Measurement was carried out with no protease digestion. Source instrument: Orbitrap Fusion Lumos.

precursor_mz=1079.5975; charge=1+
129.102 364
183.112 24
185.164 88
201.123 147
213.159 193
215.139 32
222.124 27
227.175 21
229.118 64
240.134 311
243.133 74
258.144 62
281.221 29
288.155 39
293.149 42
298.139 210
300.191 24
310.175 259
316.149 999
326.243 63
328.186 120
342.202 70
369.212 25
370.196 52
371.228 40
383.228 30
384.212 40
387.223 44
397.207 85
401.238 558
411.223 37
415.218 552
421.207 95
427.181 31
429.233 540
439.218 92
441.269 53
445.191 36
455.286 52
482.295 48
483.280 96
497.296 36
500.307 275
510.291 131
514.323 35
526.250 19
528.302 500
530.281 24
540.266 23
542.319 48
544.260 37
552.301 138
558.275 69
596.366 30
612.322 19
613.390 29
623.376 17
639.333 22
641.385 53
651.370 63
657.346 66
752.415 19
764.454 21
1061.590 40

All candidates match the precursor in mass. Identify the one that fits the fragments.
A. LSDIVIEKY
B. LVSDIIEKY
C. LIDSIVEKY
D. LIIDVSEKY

Chosen: A (LSDIVIEKY). Matching b and y ions: 10 for A, 8 for B, 8 for C and 6 for D.

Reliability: 99%
Peaks accounted for:
IV-CO internal	185.16
b2	201.12
IV internal	213.16
IE-CO internal	215.14
DI internal	229.12
EK-H2O internal	240.13
IE internal	243.13
EK internal	258.14
a3	288.16
y2	310.18
b3	316.15
IVI internal	326.24
DIV internal	328.19
VIE internal	342.20
IEK internal	371.23
a4	401.24
b4-H2O	411.22
SDIV internal	415.22
y3-H2O	421.21
b4	429.23
y3	439.22
DIVI internal	441.27
IVIE internal	455.29
a5	500.31
b5-H2O	510.29
b5	528.30
y4	552.30
a6	613.39
b6-H2O	623.38
b6	641.39
y5	651.37
b7-H2O	752.42
y6	764.45
p-H2O	1061.59